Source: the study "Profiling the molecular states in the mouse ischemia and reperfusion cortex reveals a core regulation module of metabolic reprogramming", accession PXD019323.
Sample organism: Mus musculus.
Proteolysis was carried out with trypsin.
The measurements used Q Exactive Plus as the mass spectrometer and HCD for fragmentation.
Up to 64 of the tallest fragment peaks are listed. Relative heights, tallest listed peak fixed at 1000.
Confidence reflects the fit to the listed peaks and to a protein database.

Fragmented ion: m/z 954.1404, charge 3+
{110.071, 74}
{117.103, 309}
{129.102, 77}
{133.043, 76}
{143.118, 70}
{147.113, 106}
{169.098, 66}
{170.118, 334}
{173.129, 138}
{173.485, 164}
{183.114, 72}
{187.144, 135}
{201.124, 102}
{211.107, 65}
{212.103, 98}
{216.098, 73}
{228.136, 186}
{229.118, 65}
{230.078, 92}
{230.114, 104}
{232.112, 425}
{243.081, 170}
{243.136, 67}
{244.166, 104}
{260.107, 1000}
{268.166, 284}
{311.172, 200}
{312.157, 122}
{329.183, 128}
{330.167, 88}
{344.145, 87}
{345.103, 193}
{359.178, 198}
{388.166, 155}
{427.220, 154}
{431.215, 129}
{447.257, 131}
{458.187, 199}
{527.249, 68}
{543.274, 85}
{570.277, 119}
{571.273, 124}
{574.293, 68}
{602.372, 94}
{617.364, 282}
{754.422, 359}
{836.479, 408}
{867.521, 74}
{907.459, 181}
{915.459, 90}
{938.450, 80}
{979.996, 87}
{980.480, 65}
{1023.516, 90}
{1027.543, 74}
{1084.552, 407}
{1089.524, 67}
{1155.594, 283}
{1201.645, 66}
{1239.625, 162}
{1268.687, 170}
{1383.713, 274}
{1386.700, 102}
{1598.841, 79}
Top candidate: VC[Carbamidomethyl]VQTVESGAMTK[hydroxyisobutyryl]DLAGC[Carbamidomethyl]IHGLSNVK
Posterior probability: 0.75
Fragment annotation: y1 = 147.11, y4 = 447.26, y6 = 617.36, y7 = 754.42, y8 = 867.52, y9 = 1027.54, y10 = 1084.55, y11 = 1155.59, y12 = 1268.69, y13 = 1383.71, y16++ = 915.46, b2 = 260.11, b3 = 359.18, y1-H2O = 129.10, b5-H2O = 570.28, a2 = 232.11, SGA internal = 216.10, VQT-H2O internal = 311.17, TVE-H2O internal = 312.16, VQT internal = 329.18, TVE internal = 330.17, C[Carbamidomethyl]VQ internal = 388.17, TK[hydroxyisobutyryl]D internal = 431.22, imm(H) = 110.07, imm(C(cam)) = 133.04